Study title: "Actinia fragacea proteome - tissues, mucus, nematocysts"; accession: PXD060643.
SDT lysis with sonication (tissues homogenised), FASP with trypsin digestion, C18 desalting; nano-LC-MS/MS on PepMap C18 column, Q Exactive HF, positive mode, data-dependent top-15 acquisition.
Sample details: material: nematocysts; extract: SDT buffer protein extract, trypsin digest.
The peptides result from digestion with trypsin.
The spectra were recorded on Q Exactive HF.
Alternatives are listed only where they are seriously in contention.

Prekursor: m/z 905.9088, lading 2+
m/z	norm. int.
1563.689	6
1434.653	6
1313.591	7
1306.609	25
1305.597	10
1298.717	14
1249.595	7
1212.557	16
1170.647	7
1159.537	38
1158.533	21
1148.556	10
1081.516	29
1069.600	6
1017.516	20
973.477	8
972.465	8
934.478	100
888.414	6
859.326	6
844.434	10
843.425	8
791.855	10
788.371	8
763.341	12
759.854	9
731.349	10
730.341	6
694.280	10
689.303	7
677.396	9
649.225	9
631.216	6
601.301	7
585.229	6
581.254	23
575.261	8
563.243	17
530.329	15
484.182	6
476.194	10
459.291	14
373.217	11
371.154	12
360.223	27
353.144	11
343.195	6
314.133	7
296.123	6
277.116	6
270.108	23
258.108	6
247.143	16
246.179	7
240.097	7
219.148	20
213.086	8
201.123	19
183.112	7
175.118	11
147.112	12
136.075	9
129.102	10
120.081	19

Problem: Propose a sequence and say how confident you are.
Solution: EVGPDTMM[+15.9949]PC[+57.0215]FAVNVK
Assignment confidence: 0.98

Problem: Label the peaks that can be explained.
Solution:
120.081 imm(F)
129.102 y1-H2O
147.112 y1
201.123 a2
213.086 int(PD)
246.179 y2
270.108 int(GPD)
296.123 int(PDT-H2O)
314.133 int(PDT)
343.195 y3-NH3
360.223 y3
371.154 int(GPDT)
459.291 y4
476.194 int(PC[+57.0215]FA)
530.329 y5
575.261 int(PC[+57.0215]FAV)
581.254 b6-H2O
677.396 y6
689.303 int(PC[+57.0215]FAVN)
731.349 y13-CH4SO^2+
759.854 y14-CH4SO^2+
763.341 y13^2+
791.855 y14^2+
859.326 b8-H2O
934.478 y8
1017.516 y9-CH4SO
1081.516 y9
1148.556 y10-CH4SO
1212.557 y10
1249.595 y11-CH4SO
1313.591 y11
Probably mixed in: VFEQFGEELENNPTR [z=2] - y1 175.118, b2 247.143, y3 373.217, y5 601.301, y6 730.341, y7 843.425, y8 972.465, y10 1158.533, y11 1305.597